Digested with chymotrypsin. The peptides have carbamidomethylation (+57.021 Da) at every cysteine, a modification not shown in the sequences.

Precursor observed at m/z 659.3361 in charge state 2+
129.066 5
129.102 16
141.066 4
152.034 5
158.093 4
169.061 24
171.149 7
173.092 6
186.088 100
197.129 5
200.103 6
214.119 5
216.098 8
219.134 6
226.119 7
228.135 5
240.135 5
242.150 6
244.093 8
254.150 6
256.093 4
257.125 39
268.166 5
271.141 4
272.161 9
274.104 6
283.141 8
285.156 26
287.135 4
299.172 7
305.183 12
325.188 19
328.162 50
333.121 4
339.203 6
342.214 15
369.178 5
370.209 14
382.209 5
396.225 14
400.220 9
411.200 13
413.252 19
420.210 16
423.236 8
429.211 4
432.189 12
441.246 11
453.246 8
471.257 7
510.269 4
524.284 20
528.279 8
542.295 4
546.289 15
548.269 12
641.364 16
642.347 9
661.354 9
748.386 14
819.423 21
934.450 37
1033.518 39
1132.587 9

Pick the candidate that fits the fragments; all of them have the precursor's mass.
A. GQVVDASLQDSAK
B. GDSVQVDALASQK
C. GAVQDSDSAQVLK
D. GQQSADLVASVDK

It is A, GQVVDASLQDSAK.

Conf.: 0.99
Fragment ions:
129.102	y1-18
158.093	a2
169.061	b2-17
186.088	b2
254.150	int(ASL-18)
256.093	int(DAS-18)
272.161	int(ASL)
274.104	int(DAS)
285.156	b3
305.183	y3
400.220	int(ASLQ)
420.210	y4
548.269	y5
661.354	y6
748.386	y7
819.423	y8
934.450	y9
1033.518	y10
1132.587	y11